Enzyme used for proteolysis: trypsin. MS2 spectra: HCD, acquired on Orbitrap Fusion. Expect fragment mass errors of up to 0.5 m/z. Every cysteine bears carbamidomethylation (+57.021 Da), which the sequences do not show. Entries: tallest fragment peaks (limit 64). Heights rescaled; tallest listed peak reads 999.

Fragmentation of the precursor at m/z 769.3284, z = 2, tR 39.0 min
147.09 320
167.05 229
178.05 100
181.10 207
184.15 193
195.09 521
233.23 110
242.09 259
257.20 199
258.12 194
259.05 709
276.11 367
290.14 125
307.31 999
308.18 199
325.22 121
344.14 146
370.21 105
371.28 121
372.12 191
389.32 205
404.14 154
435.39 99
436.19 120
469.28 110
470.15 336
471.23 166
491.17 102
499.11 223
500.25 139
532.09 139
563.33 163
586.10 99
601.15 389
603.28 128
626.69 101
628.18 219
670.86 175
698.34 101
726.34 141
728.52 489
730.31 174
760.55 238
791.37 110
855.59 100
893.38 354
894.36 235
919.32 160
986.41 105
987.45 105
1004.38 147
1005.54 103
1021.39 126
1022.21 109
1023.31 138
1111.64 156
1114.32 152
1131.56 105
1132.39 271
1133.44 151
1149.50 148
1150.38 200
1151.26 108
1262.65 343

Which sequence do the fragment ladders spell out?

The precursor, m/z 769.3284 with charge state 2+, has neutral mass 1536.642 Da.

The y series is read from the C-terminus and starts from water plus a proton (19.018):
y1 147.09: +128.07 = K/Q
y2 307.31: +160.22 = C(+57.02)
y3 470.15: +162.84 = Y
y4 601.15: +131.00 = M
y5 730.31: +129.16 = E
y6 893.38: +163.07 = Y
y7 1021.39: +128.01 = K/Q
y8 1149.50: +128.11 = K/Q
y9 1262.65: +113.15 = L/I
The last y ion falls 275.00 short of MH+, which corresponds to a mass that would fit C(+57.02) + D, or F + K/Q, or K/Q + M(+15.99)

b ions in order from the N-terminus, measured from a proton (1.007):
b2 276.11: +275.10 = a mass that would fit C(+57.02) + D, or F + K/Q, or K/Q + M(+15.99)
b3 389.32: +113.21 = L/I

Combined: [gap 275.10]L(K/Q)(K/Q)YEMYC(K/Q). These steps give only the mass of each gap. L is written for L/I.

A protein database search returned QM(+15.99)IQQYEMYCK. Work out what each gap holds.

Gap 275.10 -> QM(+15.99) (275.094)
Its calculated mass is 1536.641 Da, and the precursor gives 1536.642.

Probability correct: 0.99
Matched peaks:
| m/z | ion |
|---|---|
| 147.09 | y1 |
| 259.05 | b2-NH3 |
| 276.11 | b2 |
| 290.14 | y2-NH3 |
| 307.31 | y2 |
| 371.28 | b3-H2O |
| 372.12 | b3-NH3 |
| 389.32 | b3 |
| 470.15 | y3 |
| 499.11 | b4-H2O |
| 601.15 | y4 |
| 730.31 | y5 |
| 760.55 | parent-H2O++ |
| 791.37 | b6-NH3 |
| 893.38 | y6 |
| 894.36 | y6 13C |
| 919.32 | b7-H2O |
| 1004.38 | y7-NH3 |
| 1005.54 | y7-NH3 13C |
| 1021.39 | y7 |
| 1131.56 | y8-H2O |
| 1149.50 | y8 |
| 1262.65 | y9 |